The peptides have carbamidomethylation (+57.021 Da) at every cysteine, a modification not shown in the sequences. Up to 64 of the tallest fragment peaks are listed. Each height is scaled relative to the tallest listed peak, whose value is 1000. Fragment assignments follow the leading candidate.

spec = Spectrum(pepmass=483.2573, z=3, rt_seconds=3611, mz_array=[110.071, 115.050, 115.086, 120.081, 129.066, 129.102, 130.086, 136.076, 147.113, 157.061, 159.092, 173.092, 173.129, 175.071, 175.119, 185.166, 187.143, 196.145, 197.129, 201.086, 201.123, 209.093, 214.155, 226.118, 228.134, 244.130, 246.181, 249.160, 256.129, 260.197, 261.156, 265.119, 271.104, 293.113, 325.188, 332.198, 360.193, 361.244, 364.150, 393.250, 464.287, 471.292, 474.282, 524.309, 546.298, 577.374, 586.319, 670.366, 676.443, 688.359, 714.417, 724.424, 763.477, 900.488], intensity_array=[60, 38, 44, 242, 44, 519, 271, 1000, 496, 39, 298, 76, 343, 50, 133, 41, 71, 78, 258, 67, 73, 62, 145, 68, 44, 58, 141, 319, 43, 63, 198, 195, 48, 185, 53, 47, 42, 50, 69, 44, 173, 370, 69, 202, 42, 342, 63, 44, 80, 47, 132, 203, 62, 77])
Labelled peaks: 147.113 -> y1+ +K, 261.156 -> y2+ +N, 471.292 -> y4+ +PL, 586.319 -> y5+ +D, 714.417 -> y6+ +K, 900.488 -> y7+ +W, 129.102 -> y1-H2O+, 130.086 -> y1-NH3+, 244.130 -> y2-NH3+, 249.160 -> a2+, 173.092 -> int EA-CO, 201.086 -> int EA, 228.134 -> int LN, 265.119 -> int YE-CO, 293.113 -> int YE, 325.188 -> int PLN, 364.150 -> int YEA, 136.076 -> imm Y, 159.092 -> imm W
Peptide: LYEAAWKDPLNK
Match confidence: 99%
Modified residues: none; Monoisotopic mass: 1446.7507 Da; Cleavages seen: 6 of 11; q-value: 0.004; Protein: Acyl-coenzyme A oxidase (Acx1A, Q5D8D3); Taxon: Solanum lycopersicum; Precursor neutral mass: 1446.750 Da; Residues whose order the peaks leave open: L1-A5, P9-L10
Probably mixed in: GGSSVIAFVK (2+, m/z 482.78): 115.050 -> b2+, 246.181 -> y2+, 393.250 -> y3+, 464.287 -> y4+, 577.374 -> y5+, 676.443 -> y6+, 763.477 -> y7+

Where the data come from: Species sampled: Solanum lycopersicum. Sample conditions: strain: Micro-Tom; material: stamens from 10 mm floral buds. The digestion used trypsin. Instrument = Q Exactive.